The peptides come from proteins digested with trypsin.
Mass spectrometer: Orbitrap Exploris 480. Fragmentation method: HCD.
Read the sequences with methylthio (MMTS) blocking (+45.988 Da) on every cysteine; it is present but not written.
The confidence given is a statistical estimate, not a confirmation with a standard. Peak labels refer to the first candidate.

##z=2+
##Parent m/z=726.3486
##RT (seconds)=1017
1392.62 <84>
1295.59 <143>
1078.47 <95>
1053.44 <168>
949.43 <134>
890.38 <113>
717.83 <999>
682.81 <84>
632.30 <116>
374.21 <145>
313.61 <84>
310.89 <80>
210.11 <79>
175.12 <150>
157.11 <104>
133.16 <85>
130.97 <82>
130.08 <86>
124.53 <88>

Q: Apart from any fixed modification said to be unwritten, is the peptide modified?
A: No, there is none to report.

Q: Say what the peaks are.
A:
| m/z | ion |
|---|---|
| 717.83 | p-17^2 |
| 1053.44 | y8 |
| 175.12 | y1 |
| 374.21 | y3 |
| 1295.59 | y10 |
| 949.43 | b7 |
| 632.30 | y5 |
| 890.38 | y7 |
| 157.11 | y1-18 |
| 1078.47 | b8 |

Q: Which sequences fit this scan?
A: RNKYEEEEQAR (confident)